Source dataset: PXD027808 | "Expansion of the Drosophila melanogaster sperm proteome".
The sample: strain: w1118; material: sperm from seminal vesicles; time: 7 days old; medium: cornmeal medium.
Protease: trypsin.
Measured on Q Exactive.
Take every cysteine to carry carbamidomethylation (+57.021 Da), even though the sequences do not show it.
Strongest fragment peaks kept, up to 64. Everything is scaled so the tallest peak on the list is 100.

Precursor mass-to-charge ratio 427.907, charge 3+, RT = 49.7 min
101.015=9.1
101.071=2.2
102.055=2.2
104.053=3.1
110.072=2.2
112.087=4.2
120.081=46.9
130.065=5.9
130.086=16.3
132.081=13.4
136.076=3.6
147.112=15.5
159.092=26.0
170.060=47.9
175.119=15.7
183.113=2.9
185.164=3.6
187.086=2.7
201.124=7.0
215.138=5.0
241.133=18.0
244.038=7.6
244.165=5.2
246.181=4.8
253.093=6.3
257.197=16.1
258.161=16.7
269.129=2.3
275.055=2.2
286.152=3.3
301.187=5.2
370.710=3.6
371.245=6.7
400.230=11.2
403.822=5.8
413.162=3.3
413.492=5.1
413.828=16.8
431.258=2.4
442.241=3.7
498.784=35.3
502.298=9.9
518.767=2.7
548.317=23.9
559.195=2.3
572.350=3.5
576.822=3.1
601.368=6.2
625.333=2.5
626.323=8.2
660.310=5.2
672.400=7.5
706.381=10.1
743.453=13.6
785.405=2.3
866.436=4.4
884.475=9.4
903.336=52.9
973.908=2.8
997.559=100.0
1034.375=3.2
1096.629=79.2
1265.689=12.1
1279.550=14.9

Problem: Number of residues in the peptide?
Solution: Length: 10 residues.

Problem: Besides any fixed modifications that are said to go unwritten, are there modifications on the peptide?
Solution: The answer is no.

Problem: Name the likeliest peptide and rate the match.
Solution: WVLTRPEPQR (prob. 99%)

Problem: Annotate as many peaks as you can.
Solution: 101.071 imm Q, 102.055 imm E, 112.087 imm R-17, 159.092 imm W, 175.119 y1, 258.161 a2, 286.152 b2, 371.245 a3, 400.230 y3, 442.241 y7^2, 498.784 y8^2, 548.317 y9^2, 626.323 y5

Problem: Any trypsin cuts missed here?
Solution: Count: 0.

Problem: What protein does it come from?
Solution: Dynein-1, subspecies f (Dhc98D, Q9VAV5), residues 2808 to 2817.

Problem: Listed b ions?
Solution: b2.

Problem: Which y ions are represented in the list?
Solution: y1, y3, y5, y7, y8 and y9.